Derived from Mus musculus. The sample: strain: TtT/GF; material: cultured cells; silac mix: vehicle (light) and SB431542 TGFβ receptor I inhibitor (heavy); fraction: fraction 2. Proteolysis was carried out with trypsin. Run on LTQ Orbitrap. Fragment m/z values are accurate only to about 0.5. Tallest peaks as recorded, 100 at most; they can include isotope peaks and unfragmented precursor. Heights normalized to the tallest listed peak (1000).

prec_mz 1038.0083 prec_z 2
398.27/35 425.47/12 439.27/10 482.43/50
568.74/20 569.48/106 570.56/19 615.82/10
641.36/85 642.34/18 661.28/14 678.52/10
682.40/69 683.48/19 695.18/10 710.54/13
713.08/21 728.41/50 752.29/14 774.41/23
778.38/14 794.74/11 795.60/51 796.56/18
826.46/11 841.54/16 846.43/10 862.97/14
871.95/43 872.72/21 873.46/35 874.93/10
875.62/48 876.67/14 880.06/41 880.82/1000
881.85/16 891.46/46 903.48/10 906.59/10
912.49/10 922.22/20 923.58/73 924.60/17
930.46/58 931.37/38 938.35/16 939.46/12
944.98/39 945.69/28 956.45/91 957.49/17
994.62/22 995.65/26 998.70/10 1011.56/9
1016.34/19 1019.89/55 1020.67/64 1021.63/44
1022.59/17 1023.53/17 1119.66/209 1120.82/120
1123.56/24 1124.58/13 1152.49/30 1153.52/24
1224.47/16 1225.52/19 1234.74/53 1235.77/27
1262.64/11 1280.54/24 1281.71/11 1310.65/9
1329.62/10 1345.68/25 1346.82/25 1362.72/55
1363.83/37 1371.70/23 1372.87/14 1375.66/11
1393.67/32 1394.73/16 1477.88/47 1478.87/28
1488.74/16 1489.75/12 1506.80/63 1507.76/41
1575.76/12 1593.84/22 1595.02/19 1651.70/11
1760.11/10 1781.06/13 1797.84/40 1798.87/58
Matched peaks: 482.43 [y4+] | 569.48 [y5+ +S] | 682.40 [y6+ +L] | 795.60 [y7+ +L] | 923.58 [y8+ +Q] | 1119.66 [y10+ +PV] | 1234.74 [y11+ +D] | 1362.72 [y12+ +Q] | 1477.88 [y13+ +D] | 880.82 [y16++ +PGQ] | 944.98 [y17++ +E] | 956.45 [b9+] | 1152.49 [b11+ +PV] | 1280.54 [b12+ +Q] | 1393.67 [b13+ +L] | 1506.80 [b14+ +L] | 1593.84 [b15+ +S] | 1797.84 [b17+ +GF] | 570.56 [y5+ 13C] | 683.48 [y6+ 13C] | 796.56 [y7+ 13C] | 924.60 [y8+ 13C] | 957.49 [b9+ 13C] | 1120.82 [y10+ 13C] | 1153.52 [b11+ 13C] | 1235.77 [y11+ 13C] | 1281.71 [b12+ 13C] | 1363.83 [y12+ 13C] | 1394.73 [b13+ 13C] | 1507.76 [b14+ 13C] | 1595.02 [b15+ 13C]
Best candidate: GEEPGQDQDPVQLLSGFPR[Label:13C(6)], 99%
PTMs: a heavy SILAC label on R19
Monoisotopic mass: 2074.0063 Da
Explained intensity: 61%
Organism: Mus musculus
Measured neutral mass: 2074.002 Da
Stretches of unproven order: G1-E2, P4-Q6, P10-V11, G16-F17, P18-R19